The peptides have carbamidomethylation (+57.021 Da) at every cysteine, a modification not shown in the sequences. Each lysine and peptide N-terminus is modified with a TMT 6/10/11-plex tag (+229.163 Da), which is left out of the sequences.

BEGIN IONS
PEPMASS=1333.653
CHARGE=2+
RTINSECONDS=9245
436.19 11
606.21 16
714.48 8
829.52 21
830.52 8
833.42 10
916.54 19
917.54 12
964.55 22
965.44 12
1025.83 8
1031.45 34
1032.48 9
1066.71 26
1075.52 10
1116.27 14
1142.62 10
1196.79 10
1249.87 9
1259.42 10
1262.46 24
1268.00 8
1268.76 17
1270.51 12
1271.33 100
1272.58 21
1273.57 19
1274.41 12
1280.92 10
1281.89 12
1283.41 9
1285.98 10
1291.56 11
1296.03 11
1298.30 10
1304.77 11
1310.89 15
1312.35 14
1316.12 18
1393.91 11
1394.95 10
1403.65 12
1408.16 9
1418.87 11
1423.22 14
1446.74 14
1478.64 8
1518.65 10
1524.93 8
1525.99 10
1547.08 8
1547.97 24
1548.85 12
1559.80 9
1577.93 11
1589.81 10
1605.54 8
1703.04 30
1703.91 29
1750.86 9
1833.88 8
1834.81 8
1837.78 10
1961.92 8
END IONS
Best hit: ISGNLDSPEGGFDAIMQVAVCGSL [very strong]
Chemical formula: C111[13C]4H185N28[15N]O39S2; Explained intensity: 31%; Cleavages seen: 12 of 23; Species: Homo sapiens; Observed mass: 2665.291 Da
Fragment ions: 436.19 (y_4+); 606.21 (y_6+); 833.42 (y_8+); 964.55 (y_9+); 1524.93 (y_15+); 1750.86 (y_17+); 1837.78 (y_18+); 714.48 (b_5+); 829.52 (b_6+); 916.54 (b_7+); 1142.62 (b_9+); 1403.65 (b_12+); 1518.65 (b_13+); 1589.81 (b_14+); 1703.04 (b_15+); 1833.88 (b_16+); 1961.92 (b_17+); 830.52 (b_6+ isotope); 917.54 (b_7+ isotope); 965.44 (y_9+ isotope); 1703.91 (b_15+ isotope); 1834.81 (b_16+ isotope)

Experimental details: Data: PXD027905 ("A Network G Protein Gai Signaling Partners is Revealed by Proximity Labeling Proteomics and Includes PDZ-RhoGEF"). Species of origin: Homo sapiens. Proteolytic enzyme: trypsin. The fragmentation method was CID, and the measurements were made on Orbitrap Fusion. MS2 resolution: low (0.5 m/z tolerance).